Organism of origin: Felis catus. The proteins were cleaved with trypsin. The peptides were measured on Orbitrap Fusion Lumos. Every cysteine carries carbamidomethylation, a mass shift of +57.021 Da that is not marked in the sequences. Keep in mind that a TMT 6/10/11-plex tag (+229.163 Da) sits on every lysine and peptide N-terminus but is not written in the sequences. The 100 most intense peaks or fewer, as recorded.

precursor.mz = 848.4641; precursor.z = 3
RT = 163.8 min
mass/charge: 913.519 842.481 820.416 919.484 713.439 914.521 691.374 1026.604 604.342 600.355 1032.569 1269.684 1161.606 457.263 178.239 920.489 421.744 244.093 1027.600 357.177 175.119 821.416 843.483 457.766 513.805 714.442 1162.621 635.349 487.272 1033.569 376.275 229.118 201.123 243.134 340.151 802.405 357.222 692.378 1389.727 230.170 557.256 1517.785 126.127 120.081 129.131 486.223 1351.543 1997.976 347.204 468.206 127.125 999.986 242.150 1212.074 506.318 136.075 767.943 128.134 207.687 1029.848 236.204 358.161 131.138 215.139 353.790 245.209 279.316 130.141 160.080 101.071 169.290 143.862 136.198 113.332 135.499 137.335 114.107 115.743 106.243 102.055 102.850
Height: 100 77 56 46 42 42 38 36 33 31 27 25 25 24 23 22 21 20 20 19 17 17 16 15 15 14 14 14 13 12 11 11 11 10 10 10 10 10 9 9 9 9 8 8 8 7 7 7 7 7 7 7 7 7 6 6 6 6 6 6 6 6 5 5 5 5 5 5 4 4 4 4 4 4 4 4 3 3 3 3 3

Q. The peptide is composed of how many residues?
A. It contains 21 residues.

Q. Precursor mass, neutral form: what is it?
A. Using (m/z − 1.00728) × 3, the mass is 2542.370 Da.

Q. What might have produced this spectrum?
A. EQLLEAIQDLELVESGSLTAR, probability 99%

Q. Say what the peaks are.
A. b6 = 913.52, b5 = 842.48, y8 = 820.42, y9 = 919.48, b4 = 713.44, b6 M+1 = 914.52, y7 = 691.37, b7 = 1026.60, y6 = 604.34, b3 = 600.36, y10 = 1032.57, b9 = 1269.68, y11 = 1161.61, y9 M+1 = 920.49, int. QD = 244.09, b7 M+1 = 1027.60, int. IQD = 357.18, y1 = 175.12, y8 M+1 = 821.42, b5 M+1 = 843.48, b4 M+1 = 714.44, b2 = 487.27, y10 M+1 = 1033.57, int. DL = 229.12, int. SL = 201.12, int. LE = 243.13, int. DLE-H2O = 340.15, y8-H2O = 802.41, y7 M+1 = 692.38, y13 = 1389.73, intact tag = 230.17, y14 = 1517.79, tag reporter = 126.13, tag reporter = 129.13, int. QDLE = 486.22, y3 = 347.20, tag reporter = 127.13, int. QL = 242.15, tag reporter = 128.13, int. DLE = 358.16, tag reporter = 131.14, int. LT = 215.14, tag reporter = 130.14, Q immonium = 101.07, E immonium = 102.06

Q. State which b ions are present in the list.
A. b2, b3, b4, b5, b6, b7 and b9.